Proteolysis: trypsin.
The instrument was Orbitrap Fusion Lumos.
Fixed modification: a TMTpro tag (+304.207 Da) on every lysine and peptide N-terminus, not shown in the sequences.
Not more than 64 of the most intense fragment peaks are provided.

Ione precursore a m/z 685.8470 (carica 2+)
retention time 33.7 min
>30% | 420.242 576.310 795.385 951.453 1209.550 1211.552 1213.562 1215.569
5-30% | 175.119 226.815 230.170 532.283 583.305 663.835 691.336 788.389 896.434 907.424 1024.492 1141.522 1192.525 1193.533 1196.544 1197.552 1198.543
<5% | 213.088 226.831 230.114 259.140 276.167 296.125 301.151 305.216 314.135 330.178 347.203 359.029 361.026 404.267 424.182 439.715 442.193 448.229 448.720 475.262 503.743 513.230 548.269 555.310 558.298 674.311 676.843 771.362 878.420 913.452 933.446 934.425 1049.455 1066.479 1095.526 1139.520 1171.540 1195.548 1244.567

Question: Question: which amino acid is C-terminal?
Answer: Arginine, i.e. R.

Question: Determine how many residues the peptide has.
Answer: Length: 9 residues.

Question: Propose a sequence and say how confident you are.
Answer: DYPDTQATR (0.99)

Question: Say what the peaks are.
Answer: 951.453 -> y8 | 576.310 -> y5 | 420.242 -> b1 | 795.385 -> b4 | 583.305 -> b2 | 788.389 -> y7 | 175.119 -> y1 | 896.434 -> b5 | 1024.492 -> b6 | 691.336 -> y6 | 674.311 -> y6-NH3 | 555.310 -> a2 | 475.262 -> y4 | 934.425 -> y8-NH3 | 259.140 -> y2-NH3 | 676.843 -> p-H2O++ | 1095.526 -> b7 | 442.193 -> internal PDTQ | 347.203 -> y3 | 330.178 -> y3-NH3 | 933.446 -> y8-H2O | 771.362 -> y7-NH3 | 878.420 -> b5-H2O | 276.167 -> y2 | 296.125 -> internal PDT-H2O | 230.114 -> internal TQ | 213.088 -> internal PD | 305.216 -> tag ion | 513.230 -> internal PDTQA | 558.298 -> y5-H2O | 314.135 -> internal PDT | 301.151 -> internal TQA

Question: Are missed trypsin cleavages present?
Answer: Zero.

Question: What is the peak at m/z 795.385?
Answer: m/z 795.385, ion b4, the first 4 residues (DYPD), charge 1+.

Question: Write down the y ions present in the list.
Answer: y1, y2, y3, y4, y5, y6, y7 and y8.

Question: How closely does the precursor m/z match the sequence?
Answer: Compared with the calculated m/z (685.8472), the error amounts to -0.3 ppm.